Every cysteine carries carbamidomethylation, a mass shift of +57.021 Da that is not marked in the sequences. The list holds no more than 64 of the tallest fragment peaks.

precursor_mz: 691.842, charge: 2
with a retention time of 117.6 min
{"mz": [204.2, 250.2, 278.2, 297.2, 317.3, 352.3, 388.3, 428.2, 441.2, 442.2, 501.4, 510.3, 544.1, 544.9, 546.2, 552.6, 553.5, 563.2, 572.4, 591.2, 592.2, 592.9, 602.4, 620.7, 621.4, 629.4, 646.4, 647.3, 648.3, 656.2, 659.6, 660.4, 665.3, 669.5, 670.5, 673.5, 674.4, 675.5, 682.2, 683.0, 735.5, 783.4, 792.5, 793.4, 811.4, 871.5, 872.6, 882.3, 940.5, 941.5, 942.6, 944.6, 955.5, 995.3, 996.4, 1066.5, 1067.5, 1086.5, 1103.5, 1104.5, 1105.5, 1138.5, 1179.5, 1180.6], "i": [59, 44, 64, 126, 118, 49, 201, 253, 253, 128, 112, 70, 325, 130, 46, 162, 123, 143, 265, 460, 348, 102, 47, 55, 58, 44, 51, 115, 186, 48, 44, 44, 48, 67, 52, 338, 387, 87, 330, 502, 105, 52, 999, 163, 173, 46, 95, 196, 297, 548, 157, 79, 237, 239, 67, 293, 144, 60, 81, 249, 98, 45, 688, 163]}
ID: (-17.03)-QGQMYGYALAIGK [0.99]
Modifications: cyclisation to pyroglutamate on the N-terminus
Theoretical neutral mass: 1381.6700 Da
Intensity explained: 56%
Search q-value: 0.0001
Protein match: Integrin alpha second immunoglobulin-like domain-containing protein (A0A8W8M8W7)
Protein's organism: Magallana gigas
Neutral mass: 1381.669 Da
Fragment annotation: 204.2 [y2], 297.2 [b3], 317.3 [y3], 388.3 [y4], 428.2 [b4], 501.4 [y5], 544.1 [y10++], 563.2 [a5], 572.4 [y6], 591.2 [b5], 648.3 [b6], 683.0 [parent-H2O++], 735.5 [y7], 783.4 [a7], 792.5 [y8], 793.4 [y8 M+1], 811.4 [b7], 882.3 [b8], 955.5 [y9], 995.3 [b9], 996.4 [b9 M+1], 1066.5 [b10], 1067.5 [b10 M+1], 1086.5 [y10], 1179.5 [b11], 1180.6 [b11 M+1]

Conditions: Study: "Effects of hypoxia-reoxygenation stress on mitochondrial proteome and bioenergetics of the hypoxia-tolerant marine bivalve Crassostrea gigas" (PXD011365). Taxon: Magallana gigas. Proteins were proteolysed with trypsin. Acquired with CID fragmentation. Fragment m/z values are accurate only to about 0.5.